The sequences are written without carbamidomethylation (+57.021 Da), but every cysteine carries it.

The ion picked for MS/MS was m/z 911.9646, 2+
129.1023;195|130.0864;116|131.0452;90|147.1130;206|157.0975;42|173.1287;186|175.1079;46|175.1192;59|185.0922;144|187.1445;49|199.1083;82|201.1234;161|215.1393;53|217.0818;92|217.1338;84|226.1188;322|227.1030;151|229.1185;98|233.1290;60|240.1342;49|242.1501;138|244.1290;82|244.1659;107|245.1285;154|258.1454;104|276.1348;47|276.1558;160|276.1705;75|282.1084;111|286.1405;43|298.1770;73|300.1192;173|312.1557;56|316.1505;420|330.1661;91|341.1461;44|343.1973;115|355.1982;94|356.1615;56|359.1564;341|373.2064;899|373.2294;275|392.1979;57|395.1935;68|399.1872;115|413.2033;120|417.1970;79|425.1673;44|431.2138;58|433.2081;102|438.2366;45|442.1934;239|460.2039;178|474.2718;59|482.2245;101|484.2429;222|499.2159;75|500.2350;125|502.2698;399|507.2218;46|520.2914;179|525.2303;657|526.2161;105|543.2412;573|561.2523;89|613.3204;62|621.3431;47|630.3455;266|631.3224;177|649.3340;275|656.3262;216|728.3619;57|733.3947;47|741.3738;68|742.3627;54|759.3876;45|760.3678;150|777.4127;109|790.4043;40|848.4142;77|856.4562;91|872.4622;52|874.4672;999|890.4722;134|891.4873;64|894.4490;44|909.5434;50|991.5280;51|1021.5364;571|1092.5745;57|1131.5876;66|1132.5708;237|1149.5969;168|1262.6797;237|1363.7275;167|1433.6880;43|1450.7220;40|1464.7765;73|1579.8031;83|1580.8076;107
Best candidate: (carb)-SLDTTLQFPFKEPEK
Certainty: 0.99
Lower-ranked matches: n/a
PTMs: carbamylation on the N-terminus
Error: -0.1 ppm
Share of listed intensity explained: 66%
Backbone bonds with an ion: 13 of 14
Organism: Homo sapiens
Observed mass: 1821.915 Da
Assigned peaks:
* 874.4672 = y7
* 373.2064 = y3
* 543.2412 = b5-H2O
* 1021.5364 = y8
* 502.2698 = y8-H2O++
* 359.1564 = b3
* 226.1188 = b2-H2O
* 630.3455 = y5
* 442.1934 = b4-H2O
* 1262.6797 = y10
* 1132.5708 = y9-NH3
* 484.2429 = y4-H2O
* 656.3262 = b6-H2O
* 147.1130 = y1
* 129.1023 = y1-H2O
* 520.2914 = internal FPFK
* 460.2039 = b4
* 1149.5969 = y9
* 1363.7275 = y11
* 201.1234 = internal LD-CO
* 276.1558 = y2
* 245.1285 = internal FP
* 227.1030 = internal EP
* 242.1501 = internal LQ
* 130.0864 = y1-NH3
* 343.1973 = internal TLQ
* 777.4127 = y6
* 1580.8076 = y13 isotope
* 258.1454 = y2-H2O
* 229.1185 = internal LD
* 355.1982 = y3-H2O
* 217.0818 = internal DT
* 330.1661 = internal LDT
* 856.4562 = y7-H2O
* 131.0452 = b1
* 561.2523 = b5
* 217.1338 = internal FP-CO
* 1579.8031 = y13
* 244.1290 = b2
* 199.1083 = internal EP-CO
* 276.1705 = internal FK
* 1464.7765 = y12
* 1131.5876 = y9-H2O
* 613.3204 = y5-NH3
* 431.2138 = internal LDTT
* 728.3619 = internal PFKEPE
* 392.1979 = internal FPF
* 312.1557 = internal LDT-H2O
* 215.1393 = internal TL
* 187.1445 = internal TL-CO
* 276.1348 = internal QF
* 341.1461 = b3-H2O
* 1433.6880 = b12-NH3
* 790.4043 = y13++
* 1450.7220 = b12

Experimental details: Derived from Homo sapiens. Sample details: clinical group: histologically normal; time: adult; material: CD4+ T cells; extract: basic reversed-phase peptide fractionation; method: basic reversed-phase fractionation, LTQ Orbitrap Elite; fraction: 20. Proteolysis: trypsin. The data were collected using HCD fragmentation.